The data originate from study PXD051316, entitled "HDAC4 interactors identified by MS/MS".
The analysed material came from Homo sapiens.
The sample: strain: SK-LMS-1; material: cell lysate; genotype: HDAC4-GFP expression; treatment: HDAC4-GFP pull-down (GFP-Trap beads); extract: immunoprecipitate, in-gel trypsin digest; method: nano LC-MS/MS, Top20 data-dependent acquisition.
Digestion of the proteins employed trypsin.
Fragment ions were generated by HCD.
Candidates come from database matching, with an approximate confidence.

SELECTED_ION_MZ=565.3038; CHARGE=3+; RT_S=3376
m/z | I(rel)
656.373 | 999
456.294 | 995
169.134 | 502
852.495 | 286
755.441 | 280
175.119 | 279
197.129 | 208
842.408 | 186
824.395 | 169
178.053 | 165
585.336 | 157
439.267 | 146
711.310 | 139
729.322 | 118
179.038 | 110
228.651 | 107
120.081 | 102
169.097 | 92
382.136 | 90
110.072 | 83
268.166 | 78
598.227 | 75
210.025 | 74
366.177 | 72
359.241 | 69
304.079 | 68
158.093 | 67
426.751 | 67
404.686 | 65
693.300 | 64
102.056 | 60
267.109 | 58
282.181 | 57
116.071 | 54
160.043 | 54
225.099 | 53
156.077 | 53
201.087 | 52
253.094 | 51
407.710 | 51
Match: LDHQ(deam)FSLPVAEPALR
ID confidence: strong, 95%
Also possible: none
Mods: deamidation on Q4
Molecular formula: C77H120N20O23
Precursor error: +3.6 ppm
Protein match: Histone deacetylase 4 (HDAC4, P56524)
Residues: 53-67
Residues whose order the peaks leave open: L1-H3, Q4-S6, A13-L14
Ions assigned: 175.119 [y1], 359.241 [y3], 456.294 [y4], 228.651 [y4(2+)], 585.336 [y5], 656.373 [y6], 755.441 [y7], 852.495 [y8], 426.751 [y8(2+)], 366.177 [b3], 729.322 [b6], 842.408 [b7], 158.093 [y1-NH3], 439.267 [y4-NH3], 711.310 [b6-H2O], 824.395 [b7-H2O], 169.097 [int PA], 169.134 [int PV-CO], 197.129 [int PV], 201.087 [int AE], 225.099 [int DH-CO], 253.094 [int DH], 267.109 [int HQ(deam)], 268.166 [int PVA], 282.181 [int PAL], 382.136 [int DHQ(deam)], 102.056 [immonium E], 110.072 [immonium H], 120.081 [immonium F]